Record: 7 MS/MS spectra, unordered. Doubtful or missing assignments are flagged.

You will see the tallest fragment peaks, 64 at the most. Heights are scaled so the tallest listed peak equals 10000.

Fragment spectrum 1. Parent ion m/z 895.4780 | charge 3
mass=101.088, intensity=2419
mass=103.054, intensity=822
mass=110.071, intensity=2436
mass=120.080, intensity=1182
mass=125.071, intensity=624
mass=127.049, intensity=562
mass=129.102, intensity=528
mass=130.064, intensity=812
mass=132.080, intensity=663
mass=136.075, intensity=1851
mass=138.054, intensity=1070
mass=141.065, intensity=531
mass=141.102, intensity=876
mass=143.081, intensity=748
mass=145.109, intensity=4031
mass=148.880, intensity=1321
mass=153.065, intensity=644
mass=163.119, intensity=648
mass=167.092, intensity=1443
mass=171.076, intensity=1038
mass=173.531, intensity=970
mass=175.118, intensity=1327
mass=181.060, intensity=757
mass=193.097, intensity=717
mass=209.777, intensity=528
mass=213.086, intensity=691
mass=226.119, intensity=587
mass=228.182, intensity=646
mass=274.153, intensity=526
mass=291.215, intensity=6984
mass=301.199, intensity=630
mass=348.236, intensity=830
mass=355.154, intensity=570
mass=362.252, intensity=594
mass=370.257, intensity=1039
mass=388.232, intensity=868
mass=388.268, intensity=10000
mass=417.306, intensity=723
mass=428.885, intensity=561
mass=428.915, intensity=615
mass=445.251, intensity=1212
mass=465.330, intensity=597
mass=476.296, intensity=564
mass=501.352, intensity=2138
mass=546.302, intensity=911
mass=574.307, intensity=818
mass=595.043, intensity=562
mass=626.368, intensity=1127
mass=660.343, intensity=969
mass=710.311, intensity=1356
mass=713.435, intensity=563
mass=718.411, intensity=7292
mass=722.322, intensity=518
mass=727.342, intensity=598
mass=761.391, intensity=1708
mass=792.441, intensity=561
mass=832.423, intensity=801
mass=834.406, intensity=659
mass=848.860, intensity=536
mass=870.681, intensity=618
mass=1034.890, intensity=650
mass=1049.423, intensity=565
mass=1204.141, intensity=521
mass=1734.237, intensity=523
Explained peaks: y1 (291.22); y2 (348.24); y3 (445.25); y4 (546.30); y5 (660.34); y6 (761.39); y7 (832.42); b1 (417.31); b3 (718.41); immonium F (120.08); immonium Y (136.08); cleaved tag (145.11)
Top hit: (itraq4)-K(itraq4)WDPYK(itraq4)QGFGNVATNTD(-h2o)GK(itraq4), highly likely, 90%
PTMs: an iTRAQ 4-plex tag on the N-terminus, an iTRAQ 4-plex tag on K1, an iTRAQ 4-plex tag on K6, dehydration on D17 and an iTRAQ 4-plex tag on K19
Chemical formula: C111[13C]12H186N30[15N]4O33
Theoretical neutral mass: 2683.4206 Da
Error: -3.1 ppm
Intensity explained: 35%
Residues the ladder does not order: W2-D3, P4-V12

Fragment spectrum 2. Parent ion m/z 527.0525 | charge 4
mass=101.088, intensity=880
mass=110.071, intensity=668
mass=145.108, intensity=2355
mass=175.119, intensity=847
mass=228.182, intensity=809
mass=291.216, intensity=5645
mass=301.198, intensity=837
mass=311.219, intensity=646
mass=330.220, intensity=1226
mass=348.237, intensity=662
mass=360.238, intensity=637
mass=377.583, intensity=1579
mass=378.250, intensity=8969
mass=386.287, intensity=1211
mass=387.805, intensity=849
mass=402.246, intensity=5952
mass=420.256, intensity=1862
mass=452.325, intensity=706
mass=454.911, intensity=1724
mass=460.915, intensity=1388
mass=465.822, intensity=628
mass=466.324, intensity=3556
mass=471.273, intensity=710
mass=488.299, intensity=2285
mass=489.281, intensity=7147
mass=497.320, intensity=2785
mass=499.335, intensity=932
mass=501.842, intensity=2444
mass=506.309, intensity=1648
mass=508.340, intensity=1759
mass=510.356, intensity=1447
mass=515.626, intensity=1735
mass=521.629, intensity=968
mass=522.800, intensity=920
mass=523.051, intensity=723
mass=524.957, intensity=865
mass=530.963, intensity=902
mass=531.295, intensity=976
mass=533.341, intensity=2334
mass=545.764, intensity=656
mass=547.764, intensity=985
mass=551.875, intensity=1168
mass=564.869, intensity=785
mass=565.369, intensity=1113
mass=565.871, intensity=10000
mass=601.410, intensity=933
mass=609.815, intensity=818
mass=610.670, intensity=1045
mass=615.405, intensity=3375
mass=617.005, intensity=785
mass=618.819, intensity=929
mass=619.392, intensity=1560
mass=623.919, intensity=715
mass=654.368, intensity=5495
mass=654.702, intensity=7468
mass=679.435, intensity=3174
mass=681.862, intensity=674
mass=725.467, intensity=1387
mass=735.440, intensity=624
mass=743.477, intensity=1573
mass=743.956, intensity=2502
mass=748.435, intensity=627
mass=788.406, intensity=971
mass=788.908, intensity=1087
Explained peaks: y1 (291.22); y2 (420.26); y3 (533.34); y5 (743.48); y6^2 (508.34); y10^2 (788.41); b3^2 (330.22); b6^2 (545.76); b7^2 (681.86); b7^3 (454.91); b9^3 (524.96); y2-18 (402.25); y5-18 (725.47); y6-18^2 (499.34); precursor-17^4 (522.80); cleaved tag (145.11); precursor-17^4 M+1 (523.05); y10^2 M+1 (788.91)
Top hit: (itraq4)-LK(itraq4)EC(cam)C(cam)E(-h2o)K(itraq4)PLLEK(itraq4), more likely than not, 80%; else (itraq4)-LK(itraq4)E(-h2o)C(cam)C(cam)EK(itraq4)PLLEK(itraq4), less likely, 5%
The doubt is over which residue is modified.

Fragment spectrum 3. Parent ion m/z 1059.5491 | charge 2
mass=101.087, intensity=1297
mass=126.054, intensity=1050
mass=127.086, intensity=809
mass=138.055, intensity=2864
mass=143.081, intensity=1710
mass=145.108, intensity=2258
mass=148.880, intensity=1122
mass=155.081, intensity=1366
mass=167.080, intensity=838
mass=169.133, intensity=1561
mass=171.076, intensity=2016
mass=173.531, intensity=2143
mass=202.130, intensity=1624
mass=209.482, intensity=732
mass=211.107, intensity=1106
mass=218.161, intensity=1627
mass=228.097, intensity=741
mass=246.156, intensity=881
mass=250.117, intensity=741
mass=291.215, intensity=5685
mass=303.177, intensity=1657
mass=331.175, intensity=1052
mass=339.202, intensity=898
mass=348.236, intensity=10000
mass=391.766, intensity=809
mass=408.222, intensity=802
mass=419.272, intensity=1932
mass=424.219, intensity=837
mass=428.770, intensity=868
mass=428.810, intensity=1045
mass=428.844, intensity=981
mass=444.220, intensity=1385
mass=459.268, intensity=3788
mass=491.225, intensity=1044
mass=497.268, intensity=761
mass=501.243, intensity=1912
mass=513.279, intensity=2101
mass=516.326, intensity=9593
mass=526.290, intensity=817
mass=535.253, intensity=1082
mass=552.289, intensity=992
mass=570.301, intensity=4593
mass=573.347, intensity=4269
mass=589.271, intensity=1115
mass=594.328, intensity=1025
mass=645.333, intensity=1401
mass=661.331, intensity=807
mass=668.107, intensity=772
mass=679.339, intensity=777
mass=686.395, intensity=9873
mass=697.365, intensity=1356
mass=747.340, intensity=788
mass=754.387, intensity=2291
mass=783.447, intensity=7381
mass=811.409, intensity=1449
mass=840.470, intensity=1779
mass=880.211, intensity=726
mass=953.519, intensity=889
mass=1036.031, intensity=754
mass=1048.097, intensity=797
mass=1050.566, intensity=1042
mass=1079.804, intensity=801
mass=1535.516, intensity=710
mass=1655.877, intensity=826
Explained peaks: y1 (291.22); y2 (348.24); y3 (419.27); y4 (516.33); y5 (573.35); y6 (686.40); y7 (783.45); y8 (840.47); y9 (953.52); y10 (1050.57); b1 (246.16); b2 (303.18); b4 (513.28); b5 (570.30); b7 (754.39); b8 (811.41); b5-18 (552.29); a1 (218.16); GP-28 internal (127.09); P(ox)G-28 internal (143.08); GP internal (155.08); P(ox)G internal (171.08); PP(ox) internal (211.11); PP(ox)GPP(ox)G internal (535.25); cleaved tag (145.11)
Top hit: (itraq4)-TGPP(ox)GPSGISGPP(ox)GPP(ox)GPAGK(itraq4), more likely than not, 70%

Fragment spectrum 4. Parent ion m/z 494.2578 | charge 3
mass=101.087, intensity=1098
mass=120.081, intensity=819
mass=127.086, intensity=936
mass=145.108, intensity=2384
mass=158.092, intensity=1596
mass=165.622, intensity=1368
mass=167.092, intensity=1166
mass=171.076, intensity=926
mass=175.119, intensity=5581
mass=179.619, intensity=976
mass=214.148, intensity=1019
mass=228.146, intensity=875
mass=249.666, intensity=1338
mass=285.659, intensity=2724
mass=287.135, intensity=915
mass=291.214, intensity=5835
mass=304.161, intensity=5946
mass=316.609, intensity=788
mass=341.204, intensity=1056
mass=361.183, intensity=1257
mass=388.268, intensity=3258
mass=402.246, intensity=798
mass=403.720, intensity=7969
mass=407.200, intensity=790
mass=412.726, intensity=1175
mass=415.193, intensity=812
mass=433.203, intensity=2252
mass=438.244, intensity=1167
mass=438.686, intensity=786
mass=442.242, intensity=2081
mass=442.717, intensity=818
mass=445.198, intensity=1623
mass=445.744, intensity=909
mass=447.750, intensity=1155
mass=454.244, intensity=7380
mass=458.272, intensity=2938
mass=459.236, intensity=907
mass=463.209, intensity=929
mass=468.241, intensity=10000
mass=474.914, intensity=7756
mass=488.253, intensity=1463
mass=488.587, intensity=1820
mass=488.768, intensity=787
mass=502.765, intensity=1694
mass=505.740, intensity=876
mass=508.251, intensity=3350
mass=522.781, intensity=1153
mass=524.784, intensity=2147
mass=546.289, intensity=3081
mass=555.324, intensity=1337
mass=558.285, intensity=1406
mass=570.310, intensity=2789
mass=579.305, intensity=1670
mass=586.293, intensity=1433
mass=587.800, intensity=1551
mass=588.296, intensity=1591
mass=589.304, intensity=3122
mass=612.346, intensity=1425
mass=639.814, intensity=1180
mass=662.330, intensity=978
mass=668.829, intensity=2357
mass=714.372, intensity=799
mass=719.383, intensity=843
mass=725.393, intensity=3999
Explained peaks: y1 (175.12); y2 (304.16); y3 (433.20); y4 (546.29); b4^2 (403.72); b5^2 (468.24); b6^2 (524.78); b7^2 (589.30); y1-17 (158.09); y2-17 (287.14); y3-18 (415.19); b5-18^2 (459.24); precursor-18^3 (488.25); precursor-17^3 (488.59); cleaved tag (145.11)
Top hit: (itraq4)-K(itraq4)YD(-h2o)EELEER, about even, 40%; else (itraq4)-K(itraq4)YDE(-h2o)ELEER, less likely, 30%; else (itraq4)-K(itraq4)YDEE(-h2o)LEER, less likely, 15%
The doubt is over which residue is modified.

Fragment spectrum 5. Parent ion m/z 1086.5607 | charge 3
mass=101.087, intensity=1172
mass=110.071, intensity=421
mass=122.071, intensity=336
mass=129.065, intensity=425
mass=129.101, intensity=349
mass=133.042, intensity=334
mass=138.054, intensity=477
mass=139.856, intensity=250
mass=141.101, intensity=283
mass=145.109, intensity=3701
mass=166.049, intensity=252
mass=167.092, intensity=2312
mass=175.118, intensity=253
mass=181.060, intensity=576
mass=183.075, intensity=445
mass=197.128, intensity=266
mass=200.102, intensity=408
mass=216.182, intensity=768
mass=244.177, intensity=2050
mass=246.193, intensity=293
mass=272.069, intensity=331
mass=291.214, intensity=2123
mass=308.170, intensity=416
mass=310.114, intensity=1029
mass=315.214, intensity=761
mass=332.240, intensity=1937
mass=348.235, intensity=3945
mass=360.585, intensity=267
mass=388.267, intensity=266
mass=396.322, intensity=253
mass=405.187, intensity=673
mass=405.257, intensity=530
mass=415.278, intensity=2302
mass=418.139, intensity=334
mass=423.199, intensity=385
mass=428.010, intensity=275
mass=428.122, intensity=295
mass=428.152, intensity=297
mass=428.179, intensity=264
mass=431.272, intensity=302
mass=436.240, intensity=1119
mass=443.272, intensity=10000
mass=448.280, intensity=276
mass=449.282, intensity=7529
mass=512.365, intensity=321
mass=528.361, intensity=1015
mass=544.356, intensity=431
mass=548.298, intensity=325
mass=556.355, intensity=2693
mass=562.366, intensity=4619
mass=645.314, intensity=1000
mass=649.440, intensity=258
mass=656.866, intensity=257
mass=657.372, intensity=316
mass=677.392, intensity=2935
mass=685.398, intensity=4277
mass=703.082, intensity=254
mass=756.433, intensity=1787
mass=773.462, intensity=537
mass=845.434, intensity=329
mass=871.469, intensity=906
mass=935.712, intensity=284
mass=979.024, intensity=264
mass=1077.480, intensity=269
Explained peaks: y1 (291.21); y2 (348.24); y3 (449.28); y4 (562.37); y5 (677.39); y6 (871.47); y6^2 (436.24); y10^2 (656.87); y14^2 (979.02); b1 (244.18); b2 (315.21); b3 (443.27); b4 (556.36); b5 (685.40); b6 (756.43); y3-18 (431.27); y4-18 (544.36); y8-17^2 (548.30); a1 (216.18); a3 (415.28); a4 (528.36); AQ internal (200.10); IH(cam) internal (308.17); H(cam)D internal (310.11); C(cam)QE internal (418.14); IH(cam)D internal (423.20); PC(cam)K(itraq4)D internal (645.31); immonium H (110.07); immonium C(cam) (133.04); cleaved tag (145.11); y10^2 M+1 (657.37)
Top hit: (itraq4)-VAQLEAQC(cam)QEPC(cam)K(itraq4)DTVQIH(cam)DITGK(itraq4), more likely than not, 75%

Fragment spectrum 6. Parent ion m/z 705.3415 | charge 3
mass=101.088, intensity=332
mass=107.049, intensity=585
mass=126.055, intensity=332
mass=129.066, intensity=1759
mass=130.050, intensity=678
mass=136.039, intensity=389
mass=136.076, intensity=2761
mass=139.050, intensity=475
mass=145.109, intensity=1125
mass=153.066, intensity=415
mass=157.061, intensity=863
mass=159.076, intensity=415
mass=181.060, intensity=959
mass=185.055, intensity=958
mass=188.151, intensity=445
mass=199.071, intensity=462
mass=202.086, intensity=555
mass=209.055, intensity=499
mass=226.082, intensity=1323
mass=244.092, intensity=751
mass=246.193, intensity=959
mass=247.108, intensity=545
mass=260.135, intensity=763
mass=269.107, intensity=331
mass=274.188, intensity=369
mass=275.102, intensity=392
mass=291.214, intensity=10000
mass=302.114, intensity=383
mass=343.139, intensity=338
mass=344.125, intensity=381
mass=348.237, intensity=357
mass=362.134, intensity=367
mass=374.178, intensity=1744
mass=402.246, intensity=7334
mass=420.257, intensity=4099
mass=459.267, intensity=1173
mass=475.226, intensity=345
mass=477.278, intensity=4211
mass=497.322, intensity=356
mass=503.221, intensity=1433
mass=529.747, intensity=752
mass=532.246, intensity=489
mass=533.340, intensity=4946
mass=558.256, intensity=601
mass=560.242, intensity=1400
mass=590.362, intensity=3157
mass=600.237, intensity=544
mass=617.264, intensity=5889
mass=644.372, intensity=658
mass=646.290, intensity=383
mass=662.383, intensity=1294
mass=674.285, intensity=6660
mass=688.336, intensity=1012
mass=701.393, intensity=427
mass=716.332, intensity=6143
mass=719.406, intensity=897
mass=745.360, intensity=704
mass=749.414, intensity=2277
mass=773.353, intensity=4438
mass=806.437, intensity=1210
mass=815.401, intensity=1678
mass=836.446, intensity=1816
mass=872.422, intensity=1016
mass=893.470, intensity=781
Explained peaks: y1 (291.21); y2 (420.26); y3 (533.34); y4 (662.38); y5 (749.41); y6 (836.45); b1 (260.14); b2 (374.18); b3 (503.22); b4 (617.26); b5 (716.33); b6 (815.40); y1-17 (274.19); y2-18 (402.25); y4-18 (644.37); b4-17 (600.24); a3 (475.23); a5 (688.34); NE-18 internal (226.08); NE internal (244.09); immonium Y (136.08); cleaved tag (145.11)
Top hit: (itraq4)-DNENVVNE(cam)YSSELEK(itraq4), about even, 40%; else (itraq4)-DNENVVNEYSSELE(cam)K(itraq4), less likely, 20%; else (itraq4)-DNENVVNEYSSE(cam)LEK(itraq4), less likely, 5%
The doubt is over which residue is modified.

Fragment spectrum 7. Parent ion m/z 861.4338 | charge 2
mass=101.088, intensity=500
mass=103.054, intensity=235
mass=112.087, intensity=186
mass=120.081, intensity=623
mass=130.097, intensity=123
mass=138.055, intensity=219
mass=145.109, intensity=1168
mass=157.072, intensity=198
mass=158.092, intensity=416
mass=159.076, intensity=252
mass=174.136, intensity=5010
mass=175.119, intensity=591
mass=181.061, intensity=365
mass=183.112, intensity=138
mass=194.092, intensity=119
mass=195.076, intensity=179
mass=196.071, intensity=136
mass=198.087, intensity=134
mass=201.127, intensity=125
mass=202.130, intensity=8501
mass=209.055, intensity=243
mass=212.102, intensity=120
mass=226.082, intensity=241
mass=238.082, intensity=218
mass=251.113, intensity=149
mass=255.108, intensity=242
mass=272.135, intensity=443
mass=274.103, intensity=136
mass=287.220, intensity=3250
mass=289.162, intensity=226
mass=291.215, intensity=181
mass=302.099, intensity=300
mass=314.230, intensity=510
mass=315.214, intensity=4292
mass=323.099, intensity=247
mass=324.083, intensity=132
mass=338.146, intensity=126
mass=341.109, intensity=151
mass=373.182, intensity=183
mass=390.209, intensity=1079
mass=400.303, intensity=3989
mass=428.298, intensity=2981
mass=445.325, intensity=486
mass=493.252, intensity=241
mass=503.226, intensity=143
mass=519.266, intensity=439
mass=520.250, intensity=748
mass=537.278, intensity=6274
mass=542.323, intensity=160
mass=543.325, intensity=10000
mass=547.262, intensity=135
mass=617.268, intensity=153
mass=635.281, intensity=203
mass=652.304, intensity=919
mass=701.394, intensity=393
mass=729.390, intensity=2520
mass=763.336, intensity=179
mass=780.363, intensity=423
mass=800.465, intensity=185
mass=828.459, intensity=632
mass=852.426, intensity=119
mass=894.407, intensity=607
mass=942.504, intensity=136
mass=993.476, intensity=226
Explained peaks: y1 (175.12); y2 (289.16); y3 (390.21); y4 (537.28); y5 (652.30); y6 (780.36); y7 (894.41); y8 (993.48); b1 (202.13); b2 (315.21); b3 (428.30); b4 (543.33); b5 (729.39); b6 (828.46); b7 (942.50); y1-17 (158.09); y2-17 (272.14); y3-17 (373.18); y4-18 (519.27); y4-17 (520.25); y5-17 (635.28); y6-17 (763.34); a1 (174.14); a2 (287.22); a3 (400.30); a5 (701.39); a6 (800.47); precursor-18^2 (852.43); DE(cam)-28 internal (274.10); DE(cam) internal (302.10); immonium R-17 (112.09); immonium F (120.08); cleaved tag (145.11)
Top hit: (itraq4)-GLIDE(cam)VNQDFTNR, highly likely, 90%
PTMs: an iTRAQ 4-plex tag on the N-terminus and carbamidomethylation on E5
Chemical formula: C70[13C]3H116N21[15N]O26
Theoretical neutral mass: 1720.8502 Da
Error: +1.6 ppm
Intensity explained: 90%
Residues the ladder does not order: none

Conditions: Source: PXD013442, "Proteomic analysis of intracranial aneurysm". Origin (species): Homo sapiens. The study examines the proteomic basis of intracranial aneurysm formation, rupture and subsequent cerebral vasospasm. Pooled brain vessel tissue and serum from three patient subgroups with intracranial aneurysm and a control group without cerebrovascular disorder were compared by iTRAQ labelling, with each run holding all four groups. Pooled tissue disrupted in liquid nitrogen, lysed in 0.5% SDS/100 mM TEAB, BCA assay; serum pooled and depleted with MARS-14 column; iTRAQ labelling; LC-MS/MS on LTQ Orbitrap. Sample conditions: material: brain vessel tissue; groups in itraq mix: control and three intracranial aneurysm subgroups (pooled). Proteins were cut into peptides with trypsin. Spectra were recorded on LTQ Orbitrap using HCD fragmentation.